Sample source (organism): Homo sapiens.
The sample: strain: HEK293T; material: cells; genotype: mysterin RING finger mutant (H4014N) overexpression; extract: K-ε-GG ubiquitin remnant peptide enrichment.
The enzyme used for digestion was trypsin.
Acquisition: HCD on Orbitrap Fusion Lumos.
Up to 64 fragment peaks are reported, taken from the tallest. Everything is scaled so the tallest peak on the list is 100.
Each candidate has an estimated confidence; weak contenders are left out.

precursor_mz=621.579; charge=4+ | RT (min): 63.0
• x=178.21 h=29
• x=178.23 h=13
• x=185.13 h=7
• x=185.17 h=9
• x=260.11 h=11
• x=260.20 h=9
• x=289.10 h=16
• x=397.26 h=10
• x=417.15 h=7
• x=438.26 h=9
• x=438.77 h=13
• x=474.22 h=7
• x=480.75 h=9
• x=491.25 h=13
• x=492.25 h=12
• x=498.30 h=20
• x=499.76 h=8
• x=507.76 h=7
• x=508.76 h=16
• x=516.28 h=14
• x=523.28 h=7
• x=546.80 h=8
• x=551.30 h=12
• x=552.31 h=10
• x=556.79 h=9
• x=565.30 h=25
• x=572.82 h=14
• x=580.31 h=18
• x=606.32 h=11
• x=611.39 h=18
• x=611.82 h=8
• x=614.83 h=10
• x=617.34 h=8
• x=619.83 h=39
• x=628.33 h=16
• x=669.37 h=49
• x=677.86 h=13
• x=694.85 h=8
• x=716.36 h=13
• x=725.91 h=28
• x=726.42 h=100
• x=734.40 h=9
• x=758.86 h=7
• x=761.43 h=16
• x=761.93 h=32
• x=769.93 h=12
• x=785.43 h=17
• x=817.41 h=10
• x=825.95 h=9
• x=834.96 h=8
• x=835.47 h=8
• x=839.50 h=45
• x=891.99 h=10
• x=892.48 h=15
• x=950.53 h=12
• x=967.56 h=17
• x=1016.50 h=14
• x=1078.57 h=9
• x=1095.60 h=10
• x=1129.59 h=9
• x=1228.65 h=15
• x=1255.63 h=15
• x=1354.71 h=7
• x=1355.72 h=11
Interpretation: KDETK(gg)TQAIVC(cam)QQLDLTHLK
Est. probability: 0.95
Intensity explained: 55%
Cleavages seen: 15 of 19
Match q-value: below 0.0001
Observed mass: 2482.287 Da
Assignments: 260.20 y2 | 397.26 y3 | 498.30 y4 | 611.39 y5 | 726.42 y6 | 839.50 y7 | 967.56 y8 | 1095.60 y9 | 1255.63 y10 | 628.33 y10^2+ | 1354.71 y11 | 677.86 y11^2+ | 734.40 y12^2+ | 769.93 y13^2+ | 474.22 b4 | 716.36 b5 | 817.41 b6 | 1016.50 b8 | 508.76 b8^2+ | 1129.59 b9 | 565.30 b9^2+ | 1228.65 b10 | 614.83 b10^2+ | 694.85 b11^2+ | 758.86 b12^2+ | 950.53 y8-NH3 | 1078.57 y9-NH3 | 499.76 b8-H2O^2+ | 556.79 b9-NH3^2+ | 606.32 b10-NH3^2+ | 185.13 internal AI | 260.11 internal VC(cam) | 289.10 internal C(cam)Q | 417.15 internal C(cam)QQ | 1355.72 y11 13C